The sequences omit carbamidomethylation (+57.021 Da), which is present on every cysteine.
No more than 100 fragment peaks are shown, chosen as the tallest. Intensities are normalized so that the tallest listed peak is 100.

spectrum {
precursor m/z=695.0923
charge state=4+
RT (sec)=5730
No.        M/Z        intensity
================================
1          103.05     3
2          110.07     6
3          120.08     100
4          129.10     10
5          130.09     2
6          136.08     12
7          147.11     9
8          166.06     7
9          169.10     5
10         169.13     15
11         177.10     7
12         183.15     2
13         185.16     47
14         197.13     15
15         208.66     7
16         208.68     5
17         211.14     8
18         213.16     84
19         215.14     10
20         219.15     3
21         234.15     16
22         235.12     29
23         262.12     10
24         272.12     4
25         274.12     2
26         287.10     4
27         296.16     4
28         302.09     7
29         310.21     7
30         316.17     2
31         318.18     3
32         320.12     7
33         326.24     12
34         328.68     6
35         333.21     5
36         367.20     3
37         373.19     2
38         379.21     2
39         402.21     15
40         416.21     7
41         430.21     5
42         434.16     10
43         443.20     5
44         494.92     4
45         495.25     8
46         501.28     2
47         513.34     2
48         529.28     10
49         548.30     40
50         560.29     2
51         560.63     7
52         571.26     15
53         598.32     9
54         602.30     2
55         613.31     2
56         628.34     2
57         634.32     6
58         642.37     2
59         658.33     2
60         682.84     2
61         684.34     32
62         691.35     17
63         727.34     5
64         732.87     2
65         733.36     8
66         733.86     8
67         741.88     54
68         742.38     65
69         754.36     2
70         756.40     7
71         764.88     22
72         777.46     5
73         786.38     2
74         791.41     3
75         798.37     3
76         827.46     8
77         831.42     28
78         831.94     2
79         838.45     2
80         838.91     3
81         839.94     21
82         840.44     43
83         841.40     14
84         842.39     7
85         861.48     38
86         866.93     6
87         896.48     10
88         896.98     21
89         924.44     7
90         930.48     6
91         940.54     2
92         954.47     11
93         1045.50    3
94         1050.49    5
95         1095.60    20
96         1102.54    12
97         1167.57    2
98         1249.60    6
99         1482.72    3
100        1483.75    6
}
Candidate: AYAHQIFVDGFFNGDPHPGNFLVSK
Match probability: 0.99
Mods: none
Molecular formula: C131H181N33O35
Mass error: +0.1 ppm
Explained intensity: 41%
Backbone bonds with an ion: 15 of 24
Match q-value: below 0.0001
Precursor neutral mass: 2776.340 Da
Peak annotations:
imm(F): 120.08
y10^2: 548.30
y8: 861.48
b6: 684.34
b7: 831.42
y14^2: 764.88
y10: 1095.60
y13^2: 691.35
y2: 234.15
b5: 571.26
imm(Y): 136.08
b10: 1102.54
internal FNGD: 434.16
y4-NH3^2: 215.14
y1-H2O: 129.10
internal PGNFL: 529.28
y1: 147.11
y17^2: 924.44
b7^2: 416.21
internal DGF: 320.12
b8: 930.48
y16^2: 866.93
y12^2: 634.32
b11: 1249.60
imm(H): 110.07
y3: 333.21
b4: 443.20
internal VDG: 272.12
internal NGD: 287.10
b9: 1045.50
y13-NH3^2: 682.84
y1-NH3: 130.09
internal PGNFLV: 628.34
internal HQI: 379.21

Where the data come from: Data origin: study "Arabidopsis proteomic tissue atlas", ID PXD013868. Biological source: Arabidopsis thaliana. Sample conditions: strain: Columbia-0; genotype: wild type. The proteins underwent trypsin digestion. Setup: Q Exactive HF, HCD.